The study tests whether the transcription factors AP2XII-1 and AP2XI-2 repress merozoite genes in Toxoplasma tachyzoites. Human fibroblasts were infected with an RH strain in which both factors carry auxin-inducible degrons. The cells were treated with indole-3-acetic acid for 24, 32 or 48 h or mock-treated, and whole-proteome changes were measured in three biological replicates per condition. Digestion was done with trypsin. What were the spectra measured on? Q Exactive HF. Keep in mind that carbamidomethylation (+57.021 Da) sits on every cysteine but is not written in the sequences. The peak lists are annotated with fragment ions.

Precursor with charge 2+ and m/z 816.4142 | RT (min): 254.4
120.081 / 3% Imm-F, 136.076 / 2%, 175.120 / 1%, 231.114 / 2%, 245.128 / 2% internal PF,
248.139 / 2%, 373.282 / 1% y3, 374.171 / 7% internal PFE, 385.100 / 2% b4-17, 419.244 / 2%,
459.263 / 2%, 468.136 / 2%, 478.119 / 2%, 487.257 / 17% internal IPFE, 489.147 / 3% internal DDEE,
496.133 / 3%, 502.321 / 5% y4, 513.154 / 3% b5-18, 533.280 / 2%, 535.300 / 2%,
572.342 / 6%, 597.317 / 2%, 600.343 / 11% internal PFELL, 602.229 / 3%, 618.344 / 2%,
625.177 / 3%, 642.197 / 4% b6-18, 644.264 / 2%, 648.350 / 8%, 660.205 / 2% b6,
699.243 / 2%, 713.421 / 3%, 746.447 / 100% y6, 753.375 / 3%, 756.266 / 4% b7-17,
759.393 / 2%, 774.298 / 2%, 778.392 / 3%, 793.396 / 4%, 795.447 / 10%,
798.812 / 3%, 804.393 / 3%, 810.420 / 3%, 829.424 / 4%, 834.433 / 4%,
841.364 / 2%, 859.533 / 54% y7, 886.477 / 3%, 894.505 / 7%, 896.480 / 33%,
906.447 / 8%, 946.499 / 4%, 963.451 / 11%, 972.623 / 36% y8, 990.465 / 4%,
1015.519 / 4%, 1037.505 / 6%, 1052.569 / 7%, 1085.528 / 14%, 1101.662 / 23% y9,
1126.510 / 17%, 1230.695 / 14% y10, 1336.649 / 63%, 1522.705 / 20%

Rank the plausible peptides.
- GNDDEEIIPFELLK | 98%

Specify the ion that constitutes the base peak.
The ion at m/z 746.447 is y6, corresponding to the last 6 residues (PFELLK), charge 1+.

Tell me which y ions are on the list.
y3, y4, y6, y7, y8, y9 and y10.

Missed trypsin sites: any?
Zero missed sites.

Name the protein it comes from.
DNA helicase (BN1205_103650, B9PP25, Toxoplasma gondii), residues 614 to 627.